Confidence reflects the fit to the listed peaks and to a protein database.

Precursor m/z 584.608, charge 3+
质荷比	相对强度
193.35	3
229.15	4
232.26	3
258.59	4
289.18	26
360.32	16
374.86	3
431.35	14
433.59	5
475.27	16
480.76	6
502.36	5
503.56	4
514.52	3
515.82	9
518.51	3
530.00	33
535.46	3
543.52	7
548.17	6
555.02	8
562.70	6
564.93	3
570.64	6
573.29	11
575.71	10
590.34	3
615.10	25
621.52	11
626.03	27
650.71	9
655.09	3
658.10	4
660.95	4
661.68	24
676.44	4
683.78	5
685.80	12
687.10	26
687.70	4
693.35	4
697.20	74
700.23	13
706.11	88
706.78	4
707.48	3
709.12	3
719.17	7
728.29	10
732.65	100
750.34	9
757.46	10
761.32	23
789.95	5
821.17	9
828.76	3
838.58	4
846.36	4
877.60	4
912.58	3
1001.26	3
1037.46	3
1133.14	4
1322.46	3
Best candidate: GYGPGYGGEGAAAAAAAAGGR
Chance of being right: 90%
PTMs: none | Formula: C74H110N24O26 | Calculated mass: 1750.8023 Da | Backbone bonds with an ion: 10 of 20 | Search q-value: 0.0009 | Source protein: Major ampullate spidroin 3B variant 1 (MaSp3B1, A0A8X6QY90) | Position in protein: 1036-1056 | Species: Nephila pilipes | Observed mass: 1750.802 Da | Order not shown by the fragments: G1-G5, Y6-E9, G10-A12, G20-R21
Ions assigned: 232.26: y2, 289.18: y3, 360.32: y4, 431.35: y5, 502.36: y6, 555.02: b13^2+, 573.29: y7, 590.34: b14^2+, 626.03: b15^2+, 660.95: y16^2+, 661.68: b16^2+, 697.20: b17^2+, 732.65: b18^2+, 757.46: y19-H2O^2+, 761.32: b19^2+, 838.58: b9, 1037.46: b12

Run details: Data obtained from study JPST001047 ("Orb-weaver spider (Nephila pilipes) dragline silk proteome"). Taxon: Nephila pilipes. Recorded for this sample: material: dragline silk. enzyme=trypsin. Instrument = LTQ Orbitrap. Fragment m/z values are accurate only to about 0.5.